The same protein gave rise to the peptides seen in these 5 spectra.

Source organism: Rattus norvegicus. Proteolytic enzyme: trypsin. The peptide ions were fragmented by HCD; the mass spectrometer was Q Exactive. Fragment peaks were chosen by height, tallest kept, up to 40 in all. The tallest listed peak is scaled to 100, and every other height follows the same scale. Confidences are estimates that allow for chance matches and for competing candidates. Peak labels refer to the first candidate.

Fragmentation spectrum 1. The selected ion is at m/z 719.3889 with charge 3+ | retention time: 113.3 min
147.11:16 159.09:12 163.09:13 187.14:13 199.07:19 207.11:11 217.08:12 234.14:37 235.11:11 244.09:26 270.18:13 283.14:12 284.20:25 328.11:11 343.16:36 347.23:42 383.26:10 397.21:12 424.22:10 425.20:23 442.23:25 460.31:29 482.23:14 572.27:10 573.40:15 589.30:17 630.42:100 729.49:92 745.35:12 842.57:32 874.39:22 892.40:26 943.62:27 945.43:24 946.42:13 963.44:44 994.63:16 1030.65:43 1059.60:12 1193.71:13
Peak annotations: 147.11 is y1 | 199.07 is SE-H2O internal | 207.11 is FS-CO internal | 217.08 is SE internal | 234.14 is y2 | 235.11 is FS internal | 244.09 is b2 | 270.18 is LVG internal | 284.20 is GLL internal | 343.16 is b3 | 347.23 is y3 | 383.26 is LVGL internal | 424.22 is b4-H2O | 425.20 is b4-NH3 | 442.23 is b4 | 460.31 is y4 | 572.27 is b5-NH3 | 573.40 is y5 | 589.30 is b5 | 630.42 is y6 | 729.49 is y7 | 745.35 is b7-H2O | 842.57 is y8 | 874.39 is b8-H2O | 892.40 is b8 | 943.62 is y9 | 945.43 is b9-H2O | 946.42 is b9-NH3 | 963.44 is b9 | 1030.65 is y10 | 1193.71 is y11
Suggested sequence: QDVVFSSEAYSTLVGLLLSK (near certain)

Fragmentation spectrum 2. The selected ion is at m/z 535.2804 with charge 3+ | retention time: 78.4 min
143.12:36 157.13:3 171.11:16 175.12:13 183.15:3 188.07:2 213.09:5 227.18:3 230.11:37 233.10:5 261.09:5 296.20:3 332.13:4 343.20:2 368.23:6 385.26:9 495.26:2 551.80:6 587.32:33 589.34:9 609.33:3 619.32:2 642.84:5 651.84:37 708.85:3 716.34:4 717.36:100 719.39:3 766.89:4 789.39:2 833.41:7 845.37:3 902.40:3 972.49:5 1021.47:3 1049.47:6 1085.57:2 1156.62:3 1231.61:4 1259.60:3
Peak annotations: 143.12 is a2 | 171.11 is b2 | 175.12 is y1 | 233.10 is ME-CO internal | 261.09 is ME internal | 332.13 is MEA internal | 368.23 is y3-NH3 | 385.26 is y3 | 495.26 is y8++ | 551.80 is y9++ | 587.32 is y10++ | 589.34 is y5 | 642.84 is y11-H2O++ | 651.84 is y11++ | 708.85 is y12-NH3++ | 717.36 is y12++ | 766.89 is y13++ | 833.41 is y7 | 972.49 is y8-NH3 | 1085.57 is y9-NH3 | 1156.62 is y10-NH3
Suggested sequence: AVMEALRDEGFPIR (near certain)

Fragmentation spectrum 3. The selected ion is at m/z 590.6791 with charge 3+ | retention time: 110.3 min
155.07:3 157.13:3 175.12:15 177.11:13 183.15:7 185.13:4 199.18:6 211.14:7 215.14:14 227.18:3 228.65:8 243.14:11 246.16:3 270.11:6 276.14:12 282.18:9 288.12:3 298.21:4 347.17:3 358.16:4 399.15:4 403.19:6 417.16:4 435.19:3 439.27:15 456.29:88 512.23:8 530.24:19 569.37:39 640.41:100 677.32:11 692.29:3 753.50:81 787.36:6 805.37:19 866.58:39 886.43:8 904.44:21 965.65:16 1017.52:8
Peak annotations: 157.13 is LA-CO internal | 175.12 is y1 | 183.15 is LP-CO internal | 185.13 is LA internal | 199.18 is LL-CO internal | 211.14 is LP internal | 215.14 is a2 | 227.18 is LL internal | 228.65 is y4++ | 243.14 is b2 | 246.16 is y2 | 270.11 is DTA-H2O internal | 276.14 is FQ internal | 282.18 is ALP internal | 288.12 is DTA internal | 298.21 is LLA internal | 347.17 is AFQ internal | 358.16 is b3 | 417.16 is EDTA internal | 435.19 is DTAF internal | 439.27 is y4-NH3 | 456.29 is y4 | 512.23 is b5-H2O | 530.24 is b5 | 569.37 is y5 | 640.41 is y6 | 677.32 is b6 | 753.50 is y7 | 787.36 is b7-H2O | 805.37 is b7 | 866.58 is y8 | 886.43 is b8-H2O | 904.44 is b8 | 965.65 is y9 | 1017.52 is b9
Suggested sequence: LEDTAFQVLLALPLAR (near certain)

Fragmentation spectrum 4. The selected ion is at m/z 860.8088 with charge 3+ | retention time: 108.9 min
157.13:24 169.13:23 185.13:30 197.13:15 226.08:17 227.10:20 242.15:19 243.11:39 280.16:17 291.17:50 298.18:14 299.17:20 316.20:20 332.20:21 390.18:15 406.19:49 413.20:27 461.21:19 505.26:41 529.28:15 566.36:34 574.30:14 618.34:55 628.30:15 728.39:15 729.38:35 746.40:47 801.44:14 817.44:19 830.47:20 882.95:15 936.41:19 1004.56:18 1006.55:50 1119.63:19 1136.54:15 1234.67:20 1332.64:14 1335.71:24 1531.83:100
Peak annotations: 157.13 is a2 | 169.13 is PV-CO internal | 185.13 is b2 | 197.13 is PV internal | 242.15 is LQ internal | 243.11 is NQ internal | 280.16 is PVT-H2O internal | 291.17 is y3 | 298.18 is PVT internal | 299.17 is b3 | 332.20 is FAL internal | 390.18 is NQF internal | 406.19 is y4 | 413.20 is PVTD internal | 461.21 is ANQF internal | 505.26 is y5 | 574.30 is b5 | 618.34 is y6 | 628.30 is b6-NH3 | 728.39 is y7-H2O | 729.38 is y7-NH3 | 746.40 is y7 | 830.47 is y15++ | 1006.55 is y9 | 1119.63 is y10 | 1234.67 is y11 | 1335.71 is y12 | 1531.83 is y14
Suggested sequence: LANQFALYKPVTDLFLQLVDSGK (near certain)

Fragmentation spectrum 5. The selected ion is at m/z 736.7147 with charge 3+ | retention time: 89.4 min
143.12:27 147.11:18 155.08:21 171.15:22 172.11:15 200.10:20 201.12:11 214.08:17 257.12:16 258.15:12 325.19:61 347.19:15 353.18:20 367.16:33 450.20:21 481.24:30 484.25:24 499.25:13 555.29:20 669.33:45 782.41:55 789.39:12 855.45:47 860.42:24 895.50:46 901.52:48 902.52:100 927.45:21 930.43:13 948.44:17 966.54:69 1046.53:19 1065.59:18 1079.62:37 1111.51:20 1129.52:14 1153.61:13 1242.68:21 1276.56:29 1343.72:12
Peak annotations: 147.11 is y1 | 155.08 is PG internal | 172.11 is a2 | 200.10 is b2 | 257.12 is b3 | 258.15 is y2-H2O | 347.19 is y3 | 353.18 is b4-NH3 | 367.16 is PGPD internal | 481.24 is b5-H2O | 484.25 is y4 | 499.25 is b5 | 555.29 is y5 | 669.33 is y6 | 782.41 is y7 | 855.45 is y16++ | 895.50 is y8 | 948.44 is b10-H2O | 966.54 is y9 | 1079.62 is y10 | 1111.51 is b11-H2O | 1129.52 is b11 | 1242.68 is y11 | 1343.72 is y12
Suggested sequence: QAGIEPGPDTYLALLNAHAEK (near certain)

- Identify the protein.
  Leucine-rich PPR motif-containing protein, mitochondrial (Lrpprc, Q5SGE0).

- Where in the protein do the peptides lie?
  QAGIEPGPDTYLALLNAHAEK (259-279), LEDTAFQVLLALPLAR (349-364), AVMEALRDEGFPIR (424-437), QDVVFSSEAYSTLVGLLLSK (1060-1079), LANQFALYKPVTDLFLQLVDSGK (1242-1264).

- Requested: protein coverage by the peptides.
  Coverage by residue: 94 of 1392 (7%).